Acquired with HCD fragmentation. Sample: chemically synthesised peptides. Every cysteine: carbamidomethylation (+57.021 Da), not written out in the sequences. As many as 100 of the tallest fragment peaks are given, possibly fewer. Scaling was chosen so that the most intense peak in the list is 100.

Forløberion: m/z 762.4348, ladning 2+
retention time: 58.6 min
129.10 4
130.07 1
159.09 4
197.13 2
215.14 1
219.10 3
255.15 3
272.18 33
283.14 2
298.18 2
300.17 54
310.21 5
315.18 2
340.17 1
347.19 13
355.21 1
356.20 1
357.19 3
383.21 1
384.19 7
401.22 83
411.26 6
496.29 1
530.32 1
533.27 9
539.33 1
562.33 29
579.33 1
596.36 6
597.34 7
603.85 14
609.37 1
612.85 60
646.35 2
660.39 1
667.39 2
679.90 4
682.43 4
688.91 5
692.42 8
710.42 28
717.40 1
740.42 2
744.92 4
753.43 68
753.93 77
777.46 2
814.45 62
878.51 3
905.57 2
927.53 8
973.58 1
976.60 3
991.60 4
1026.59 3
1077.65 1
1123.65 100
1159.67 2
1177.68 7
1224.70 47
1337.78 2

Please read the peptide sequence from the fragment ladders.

The 2+ precursor ion, m/z 762.4348, has neutral mass 1522.855 Da.

In the y series, reading runs from the C-terminus and begins at water plus a proton (19.018):
y2 219.10: +200.08 = possibly A + E (order not shown)
y3 347.19: +128.09 = K
y4 533.27: +186.08 = W
y5 646.35: +113.08 = L/I
y6 717.40: +71.05 = A
y7 814.45: +97.05 = P
y8 927.53: +113.08 = L/I
y9 1026.59: +99.06 = V
y10 1123.65: +97.06 = P
y11 1224.70: +101.05 = T
y12 1337.78: +113.08 = L/I
Last y ion to MH+: 186.08 = W

Series: b; read from: N-terminus; start: a proton (1.007):
b2 300.17: +299.16 = possibly L/I + W (order not shown)
b3 401.22: +101.05 = T
b5 597.34: +196.12 = possibly P + V (order not shown)
b6 710.42: +113.08 = L/I
b8 878.51: +168.09 = possibly A + P (order not shown)
b9 991.60: +113.09 = L/I
b10 1177.68: +186.08 = W
From the last b ion to the whole peptide (MH+, less water): 328.17 = residues not identified by this step

Partial sequence: WLTPVLPALWK{200.08}. Read L as L or I.

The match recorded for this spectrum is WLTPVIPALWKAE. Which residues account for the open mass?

Gap 200.08 -> AE (200.080)
Total: 1522.855 Da calculated, 1522.855 Da from the precursor.

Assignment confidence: 99%
Identified fragments:
y10	1123.65
b3	401.22
precursor-H2O++ 13C	753.93
precursor-H2O++	753.43
y7	814.45
y11++	612.85
b2	300.17
y11	1224.70
a2	272.18
y10++	562.33
b6	710.42
y11-H2O++	603.85
y3	347.19
y4	533.27
b6-H2O	692.42
y8	927.53
b10	1177.68
b5	597.34
internal LTPV	411.26
internal PALWK	596.36
b12++	688.91
internal PVI	310.21
b12-H2O++	679.90
b9	991.60
imm(W)	159.09
a6	682.43
y2	219.10
b8	878.51
y9	1026.59
y5	646.35
y12	1337.78
b10-H2O	1159.67
internal PALWKA	667.39
internal TPV	298.18
internal WK	315.18
internal PV	197.13
b5-H2O	579.33
y12-H2O++	660.39
internal LT	215.14
y6	717.40
b3-H2O	383.21
b9-H2O	973.58